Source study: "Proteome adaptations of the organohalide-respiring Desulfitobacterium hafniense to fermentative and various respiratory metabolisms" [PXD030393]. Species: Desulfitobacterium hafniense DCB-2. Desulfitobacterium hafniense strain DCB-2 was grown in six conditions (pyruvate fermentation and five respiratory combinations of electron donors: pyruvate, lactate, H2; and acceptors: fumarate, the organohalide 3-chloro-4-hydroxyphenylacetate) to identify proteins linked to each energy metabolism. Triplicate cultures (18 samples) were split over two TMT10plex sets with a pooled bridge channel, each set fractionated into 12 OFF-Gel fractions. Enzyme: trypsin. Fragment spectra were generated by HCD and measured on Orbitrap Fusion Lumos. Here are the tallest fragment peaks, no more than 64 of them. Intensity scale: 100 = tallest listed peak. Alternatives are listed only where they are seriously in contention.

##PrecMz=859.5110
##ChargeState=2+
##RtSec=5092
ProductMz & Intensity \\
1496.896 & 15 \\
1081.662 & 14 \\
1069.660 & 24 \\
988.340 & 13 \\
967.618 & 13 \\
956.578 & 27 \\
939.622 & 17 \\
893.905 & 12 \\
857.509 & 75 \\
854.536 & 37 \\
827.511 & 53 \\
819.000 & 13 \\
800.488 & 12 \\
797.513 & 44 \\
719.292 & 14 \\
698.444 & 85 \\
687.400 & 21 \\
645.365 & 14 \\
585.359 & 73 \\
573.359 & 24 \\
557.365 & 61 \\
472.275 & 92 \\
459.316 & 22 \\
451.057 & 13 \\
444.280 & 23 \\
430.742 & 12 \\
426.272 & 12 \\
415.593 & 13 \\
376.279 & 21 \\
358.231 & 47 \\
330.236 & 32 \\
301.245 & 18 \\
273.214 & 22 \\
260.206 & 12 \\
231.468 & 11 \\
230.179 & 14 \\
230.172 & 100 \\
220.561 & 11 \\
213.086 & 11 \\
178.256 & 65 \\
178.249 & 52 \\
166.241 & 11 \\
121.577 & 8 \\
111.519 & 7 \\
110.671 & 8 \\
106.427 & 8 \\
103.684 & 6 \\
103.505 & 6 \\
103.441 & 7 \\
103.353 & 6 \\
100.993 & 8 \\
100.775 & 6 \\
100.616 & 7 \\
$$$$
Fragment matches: y1+ +K[TMT6plex] at 376.279 | b1+ +[TMT6plex]-Q at 358.231 | b2+ +N at 472.275 | b3+ +I at 585.359 | b4+ +L at 698.444 | b5+ +V at 797.513 | b6+ +G at 854.536 | b7+ +I at 967.618 | b8+ +N at 1081.662 | y2-CH4SO+ at 459.316 | y3-CH4SO+ at 573.359 | y4-CH4SO+ at 687.400 | y5-CH4SO+ at 800.488 | y6-CH4SO+ at 857.509 | y7-CH4SO+ at 956.578 | y8-CH4SO+ at 1069.660 | a1+ at 330.236 | a2+ at 444.280 | a3+ at 557.365 | a7+ at 939.622 | p-CH4SO++ at 827.511 | intact tag at 230.172
Best match: [TMT6plex]-QNILVGINNM[Oxidation]K[TMT6plex], probability 0.99
Molecular formula: C69[13C]8H134N18[15N]2O21S | Calculated mass: 1716.9962 Da | Matched intensity: 68% | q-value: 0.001 | Source protein: Flagellin (Dhaf_4189, B8FTV4) | Location: 263-273 | Order taken from the database: N9-M10